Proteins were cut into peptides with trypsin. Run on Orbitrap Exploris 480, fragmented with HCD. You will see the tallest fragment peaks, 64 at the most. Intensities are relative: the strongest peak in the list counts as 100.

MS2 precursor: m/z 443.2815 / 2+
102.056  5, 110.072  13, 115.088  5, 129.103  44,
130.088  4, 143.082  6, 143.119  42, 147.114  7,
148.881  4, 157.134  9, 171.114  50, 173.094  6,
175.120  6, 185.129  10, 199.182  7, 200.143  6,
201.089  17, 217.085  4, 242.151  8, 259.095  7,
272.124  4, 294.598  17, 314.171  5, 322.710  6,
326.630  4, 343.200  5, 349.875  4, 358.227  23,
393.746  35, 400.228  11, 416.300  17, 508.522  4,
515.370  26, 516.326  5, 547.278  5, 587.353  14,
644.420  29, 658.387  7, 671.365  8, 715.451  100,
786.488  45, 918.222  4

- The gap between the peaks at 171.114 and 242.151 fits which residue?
  With a residue mass of 71.037, alanine (A) matches the gap of 71.037.

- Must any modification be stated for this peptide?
  No, none.

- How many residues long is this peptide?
  8 residues in total.

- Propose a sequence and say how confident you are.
  VAAEVIRK
Confidence: 99%
Other contenders: n/a

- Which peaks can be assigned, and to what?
  102.056 (imm(E)), 115.088 (int AA-CO), 129.103 (y1-H2O), 130.088 (y1-NH3), 143.082 (int AA), 143.119 (a2), 147.114 (y1), 171.114 (b2), 173.094 (int AE-CO), 201.089 (int AE), 242.151 (b3), 272.124 (int AAE), 322.710 (y5^2+), 358.227 (y6^2+), 393.746 (y7^2+), 416.300 (y3), 515.370 (y4), 715.451 (y6), 786.488 (y7)

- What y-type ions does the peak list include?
  y1, y3, y4, y5, y6 and y7.

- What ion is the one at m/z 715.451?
  Peak at m/z 715.451, assigned y6: the last 6 residues (AEVIRK), charge 1+.